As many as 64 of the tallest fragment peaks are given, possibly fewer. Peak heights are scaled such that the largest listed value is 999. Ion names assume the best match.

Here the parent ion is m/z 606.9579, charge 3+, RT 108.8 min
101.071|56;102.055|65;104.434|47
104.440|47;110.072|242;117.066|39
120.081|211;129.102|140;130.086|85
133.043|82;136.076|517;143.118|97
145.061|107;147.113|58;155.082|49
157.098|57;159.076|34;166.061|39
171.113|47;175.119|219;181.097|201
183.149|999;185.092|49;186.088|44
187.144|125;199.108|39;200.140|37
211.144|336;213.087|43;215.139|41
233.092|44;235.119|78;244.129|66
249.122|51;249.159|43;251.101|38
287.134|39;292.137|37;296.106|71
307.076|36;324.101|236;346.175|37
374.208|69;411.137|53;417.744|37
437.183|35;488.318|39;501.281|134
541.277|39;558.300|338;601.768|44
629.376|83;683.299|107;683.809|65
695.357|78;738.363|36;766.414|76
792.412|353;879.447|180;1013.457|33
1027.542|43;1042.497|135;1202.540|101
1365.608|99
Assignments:
  175.119 y1 +R
  501.281 y4 +PTQ
  558.300 y5 +G
  695.357 y6 +H
  792.412 y7 +P
  879.447 y8 +S
  1042.497 y9 +Y
  1202.540 y10 +C(cam)
  601.768 y10++
  1365.608 y11 +Y
  683.299 y11++
  145.061 b2 +SG
  244.129 b3 +V
  541.277 y5-NH3
  117.066 a2
  374.208 int. PIY
  411.137 int. C(cam)YS
  437.183 int. IYC(cam)
  101.071 imm Q
  110.072 imm H
  133.043 imm C(cam)
  136.076 imm Y
Proposed peptide: SGVPIYC(cam)YSPHGPTQR (very high)
Calculated monoisotopic mass: 1817.8519 Da; Intensity explained: 44%; Cleavages seen: 11 of 15; Protein: Pyruvate kinase (pyk, A0ABR4RAY0); Measured neutral mass: 1817.852 Da

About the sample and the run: Derived from Bordetella bronchiseptica. Conditions of this sample: material: cells; medium: Stainer-Scholte medium. Peptides were produced with trypsin as the protease. These spectra were measured on Q Exactive.